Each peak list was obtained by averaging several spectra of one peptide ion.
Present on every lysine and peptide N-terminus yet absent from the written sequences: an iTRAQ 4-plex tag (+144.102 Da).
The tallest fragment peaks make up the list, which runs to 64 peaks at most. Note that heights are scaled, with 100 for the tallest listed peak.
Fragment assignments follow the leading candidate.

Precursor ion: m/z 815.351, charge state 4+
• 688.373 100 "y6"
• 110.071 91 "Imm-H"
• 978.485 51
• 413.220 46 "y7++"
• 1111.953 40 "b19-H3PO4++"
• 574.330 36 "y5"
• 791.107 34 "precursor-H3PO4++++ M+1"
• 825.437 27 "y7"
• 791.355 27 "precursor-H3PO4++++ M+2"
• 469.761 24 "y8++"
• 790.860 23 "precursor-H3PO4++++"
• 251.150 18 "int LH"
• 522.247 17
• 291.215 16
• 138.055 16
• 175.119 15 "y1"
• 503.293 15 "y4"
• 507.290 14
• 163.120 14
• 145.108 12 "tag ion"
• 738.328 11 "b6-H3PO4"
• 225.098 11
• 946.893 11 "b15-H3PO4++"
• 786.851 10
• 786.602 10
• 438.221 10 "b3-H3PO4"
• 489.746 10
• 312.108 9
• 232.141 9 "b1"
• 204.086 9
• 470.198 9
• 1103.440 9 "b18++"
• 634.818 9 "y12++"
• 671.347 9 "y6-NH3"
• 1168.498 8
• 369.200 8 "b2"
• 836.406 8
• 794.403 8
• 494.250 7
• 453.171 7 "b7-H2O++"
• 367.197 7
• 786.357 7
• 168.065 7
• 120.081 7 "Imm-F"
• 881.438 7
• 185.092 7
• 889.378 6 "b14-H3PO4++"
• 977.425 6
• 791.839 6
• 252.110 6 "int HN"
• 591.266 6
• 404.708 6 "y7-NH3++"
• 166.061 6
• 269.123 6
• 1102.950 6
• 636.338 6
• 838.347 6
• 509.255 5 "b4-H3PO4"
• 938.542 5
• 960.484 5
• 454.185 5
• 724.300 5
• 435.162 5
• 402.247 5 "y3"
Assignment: SHS[Phospho]ANDSEEFFREDDSGADLHNATNLR (probable, 85%); or SHSANDS[Phospho]EEFFREDDSGADLHNATNLR (outside chance, 10%)
Same sequence; the site is what is uncertain.
Chemical formula: C128[13C]3H197N41[15N]O54P
Bonds covered: 11 of 26
Species: Mus musculus

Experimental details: Taxonomy: Mus musculus. Fragmentation used: HCD.